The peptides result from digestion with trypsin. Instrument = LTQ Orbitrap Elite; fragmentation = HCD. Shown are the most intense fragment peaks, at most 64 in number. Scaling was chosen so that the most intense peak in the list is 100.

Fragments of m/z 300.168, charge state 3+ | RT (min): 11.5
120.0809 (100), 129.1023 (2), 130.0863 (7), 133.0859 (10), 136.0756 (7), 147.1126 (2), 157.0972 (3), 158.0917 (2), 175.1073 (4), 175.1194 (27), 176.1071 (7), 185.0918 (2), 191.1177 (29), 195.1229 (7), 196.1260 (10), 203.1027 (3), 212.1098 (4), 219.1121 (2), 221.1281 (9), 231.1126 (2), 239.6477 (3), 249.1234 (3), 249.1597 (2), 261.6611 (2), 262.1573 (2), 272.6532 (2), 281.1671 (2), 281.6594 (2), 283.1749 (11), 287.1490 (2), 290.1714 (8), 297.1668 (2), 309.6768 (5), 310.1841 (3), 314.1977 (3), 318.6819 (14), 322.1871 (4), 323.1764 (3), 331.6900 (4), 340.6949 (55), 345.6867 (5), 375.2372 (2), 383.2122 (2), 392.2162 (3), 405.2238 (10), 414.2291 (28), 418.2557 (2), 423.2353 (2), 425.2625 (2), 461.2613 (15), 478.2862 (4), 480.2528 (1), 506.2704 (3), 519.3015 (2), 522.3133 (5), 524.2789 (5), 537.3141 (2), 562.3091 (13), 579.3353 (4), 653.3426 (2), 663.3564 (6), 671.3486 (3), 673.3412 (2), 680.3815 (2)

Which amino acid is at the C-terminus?
Arginine (R)

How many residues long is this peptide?
Its length is 7 residues.

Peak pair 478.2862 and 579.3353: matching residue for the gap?
The interval measures 101.0491 and matches threonine (T), residue mass 101.0477.

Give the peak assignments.
m/z 175.12: y1 +R
m/z 478.29: y3 +FR
m/z 239.65: y3^2
m/z 579.34: y4 +T
m/z 290.17: y4^2
m/z 680.38: y5 +T
m/z 340.69: y5^2
m/z 414.23: y6^2 +F
m/z 219.11: b2 +AF
m/z 158.09: y1-17
m/z 461.26: y3-17
m/z 562.31: y4-17
m/z 281.17: y4-18^2
m/z 281.66: y4-17^2
m/z 663.36: y5-17
m/z 331.69: y5-18^2
m/z 405.22: y6-18^2
m/z 191.12: a2
m/z 175.11: int(TT-28)
m/z 185.09: int(TT-18)
m/z 203.10: int(TT)
m/z 221.13: int(FT-28)
m/z 231.11: int(FT-18)
m/z 249.12: int(FT)
m/z 506.27: int(TTFR)
m/z 120.08: immonium F

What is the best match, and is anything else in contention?
* AFTTFRR (confidence 99%)

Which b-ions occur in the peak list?
b2.